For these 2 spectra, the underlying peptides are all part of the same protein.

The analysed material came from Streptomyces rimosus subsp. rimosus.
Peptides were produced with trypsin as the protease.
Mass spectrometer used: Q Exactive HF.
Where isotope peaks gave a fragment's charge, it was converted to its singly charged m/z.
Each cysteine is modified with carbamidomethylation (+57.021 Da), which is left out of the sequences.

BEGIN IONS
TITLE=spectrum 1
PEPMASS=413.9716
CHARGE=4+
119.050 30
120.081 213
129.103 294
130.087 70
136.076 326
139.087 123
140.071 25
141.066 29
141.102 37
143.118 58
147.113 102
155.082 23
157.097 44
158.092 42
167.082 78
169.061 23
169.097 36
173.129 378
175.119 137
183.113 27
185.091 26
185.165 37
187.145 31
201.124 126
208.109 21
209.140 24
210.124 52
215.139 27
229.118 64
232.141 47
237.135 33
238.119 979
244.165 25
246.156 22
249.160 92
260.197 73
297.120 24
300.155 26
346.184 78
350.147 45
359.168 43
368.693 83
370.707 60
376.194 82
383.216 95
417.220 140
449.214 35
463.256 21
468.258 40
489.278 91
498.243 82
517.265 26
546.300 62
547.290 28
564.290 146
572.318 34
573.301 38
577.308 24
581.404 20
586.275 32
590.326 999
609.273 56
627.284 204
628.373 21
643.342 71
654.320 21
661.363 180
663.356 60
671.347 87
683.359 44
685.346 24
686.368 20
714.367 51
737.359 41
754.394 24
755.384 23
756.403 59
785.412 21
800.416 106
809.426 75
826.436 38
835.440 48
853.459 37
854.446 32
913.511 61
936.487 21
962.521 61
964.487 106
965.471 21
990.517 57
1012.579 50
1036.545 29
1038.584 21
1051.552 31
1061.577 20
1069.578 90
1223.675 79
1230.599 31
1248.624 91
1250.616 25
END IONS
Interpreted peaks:
120.08,imm(F)
136.08,imm(Y)
158.09,y1-NH3
175.12,y1
232.14,y2
249.16,a2
346.18,y3
350.15,int. PDH
368.69,b6-H2O++
417.22,y4
449.21,int. PDHV
564.29,y5
586.28,int. PDHVH
663.36,y6
685.35,int. PDHVHV
737.36,b6-NH3
754.39,b6
800.42,y7
835.44,b7-H2O
853.46,b7
962.52,a8
990.52,b8
1036.55,y9
1248.62,y11
Match: YIKPDHVHVFANGR [0.99]

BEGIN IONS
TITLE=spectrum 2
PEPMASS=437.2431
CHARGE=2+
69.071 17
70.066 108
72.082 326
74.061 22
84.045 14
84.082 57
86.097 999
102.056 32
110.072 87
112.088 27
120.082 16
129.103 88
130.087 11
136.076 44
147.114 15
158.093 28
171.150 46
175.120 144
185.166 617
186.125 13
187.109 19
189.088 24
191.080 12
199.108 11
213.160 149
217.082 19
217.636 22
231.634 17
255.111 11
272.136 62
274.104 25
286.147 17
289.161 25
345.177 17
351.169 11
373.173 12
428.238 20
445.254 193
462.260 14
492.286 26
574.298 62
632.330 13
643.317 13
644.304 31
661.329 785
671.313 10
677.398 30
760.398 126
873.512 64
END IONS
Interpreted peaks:
72.08,imm(V)
84.05,imm(E-H2O)
86.10,imm(L/I)
102.06,imm(E)
112.09,imm(R-NH3)
158.09,y1-NH3
175.12,y1
185.17,a2
187.11,int. VS
189.09,int. SE-CO
213.16,b2
217.08,int. SE
272.14,y2-NH3
274.10,int. SEG
289.16,y2
373.17,int. VSEG
428.24,p-H2O++
445.25,y4
574.30,y5
643.32,y6-H2O
644.30,y6-NH3
661.33,y6
760.40,y7
Match: IVSEGVNR [0.99]

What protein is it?
ABC transporter domain-containing protein (SRIMR7_31535, A0ABY3Z8R0).

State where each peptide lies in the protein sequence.
IVSEGVNR (185-192), YIKPDHVHVFANGR (213-226).

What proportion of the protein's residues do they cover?
They account for 22 of the protein's 254 residues (9%).